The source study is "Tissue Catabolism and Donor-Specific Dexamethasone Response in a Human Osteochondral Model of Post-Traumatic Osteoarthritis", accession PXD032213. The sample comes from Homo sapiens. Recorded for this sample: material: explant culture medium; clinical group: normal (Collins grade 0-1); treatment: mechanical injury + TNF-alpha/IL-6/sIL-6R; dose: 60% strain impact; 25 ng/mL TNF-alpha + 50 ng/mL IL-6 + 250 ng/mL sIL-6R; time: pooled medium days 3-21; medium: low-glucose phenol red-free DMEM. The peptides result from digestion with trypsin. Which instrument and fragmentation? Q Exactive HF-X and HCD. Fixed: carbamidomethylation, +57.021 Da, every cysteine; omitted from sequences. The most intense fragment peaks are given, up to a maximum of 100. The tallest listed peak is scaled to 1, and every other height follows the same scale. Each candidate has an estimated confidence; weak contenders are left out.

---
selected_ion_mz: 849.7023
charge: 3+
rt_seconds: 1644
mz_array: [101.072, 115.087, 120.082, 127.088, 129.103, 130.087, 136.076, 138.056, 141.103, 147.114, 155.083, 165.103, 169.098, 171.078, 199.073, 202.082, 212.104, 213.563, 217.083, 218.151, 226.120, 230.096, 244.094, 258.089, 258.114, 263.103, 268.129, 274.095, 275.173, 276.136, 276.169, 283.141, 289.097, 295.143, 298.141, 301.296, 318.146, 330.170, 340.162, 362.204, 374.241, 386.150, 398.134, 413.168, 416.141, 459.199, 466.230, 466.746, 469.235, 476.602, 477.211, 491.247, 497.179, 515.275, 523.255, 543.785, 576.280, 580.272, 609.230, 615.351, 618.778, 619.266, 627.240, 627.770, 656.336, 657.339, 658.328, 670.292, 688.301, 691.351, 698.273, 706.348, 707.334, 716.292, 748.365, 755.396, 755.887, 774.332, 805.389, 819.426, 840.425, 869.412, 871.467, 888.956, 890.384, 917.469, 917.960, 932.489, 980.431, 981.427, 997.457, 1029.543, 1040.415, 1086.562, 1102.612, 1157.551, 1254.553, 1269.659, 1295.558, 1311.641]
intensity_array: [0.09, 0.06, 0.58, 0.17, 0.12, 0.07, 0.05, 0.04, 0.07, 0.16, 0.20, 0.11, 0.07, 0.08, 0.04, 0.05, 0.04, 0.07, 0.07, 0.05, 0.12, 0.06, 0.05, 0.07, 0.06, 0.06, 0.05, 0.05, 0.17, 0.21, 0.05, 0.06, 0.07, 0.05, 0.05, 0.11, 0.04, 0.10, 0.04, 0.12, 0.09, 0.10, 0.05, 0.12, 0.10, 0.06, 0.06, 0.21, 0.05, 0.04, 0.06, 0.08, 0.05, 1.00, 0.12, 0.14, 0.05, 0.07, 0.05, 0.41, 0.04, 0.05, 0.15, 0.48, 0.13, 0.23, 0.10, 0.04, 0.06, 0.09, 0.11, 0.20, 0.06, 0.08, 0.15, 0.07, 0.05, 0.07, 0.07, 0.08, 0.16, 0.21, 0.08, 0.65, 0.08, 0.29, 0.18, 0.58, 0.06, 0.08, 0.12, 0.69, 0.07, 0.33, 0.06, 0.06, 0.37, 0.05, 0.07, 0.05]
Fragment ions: y1 +K (147.114), y2 +Q (275.173), y3 +S (362.204), y4 +E (491.247), y6 +SQ (706.348), y7 +Y (869.412), y8 +Q (997.457), y10 +PC (1254.553), y10^2 (627.770), b2 +FQ (276.136), b4 +NS (477.211), b7 +PAE (774.332), y1-H2O (129.103), y1-NH3 (130.087), y8-NH3 (980.431), y10-H2O^2 (618.778), y10-NH3^2 (619.266), b4-H2O (459.199), internal PAE (298.141), internal PCQ (386.150), internal PAED (413.168), internal PAEDFQ (688.301), Q immonium (101.072), F immonium (120.082), Y immonium (136.076), y8-NH3 isotope (981.427)
Putative IDs: {"FQNSPAEDFQEPCQYSQESQK": "99%"}
Elemental formula: C108H155N29O41S
Precursor error: +7.6 ppm
Intensity explained: 29%
Bonds covered: 11 of 20
Neutral mass: 2546.085 Da
Order not shown by the fragments: F1-Q2, N3-S4, P5-E7, D8-E11, P12-C13, S16-Q17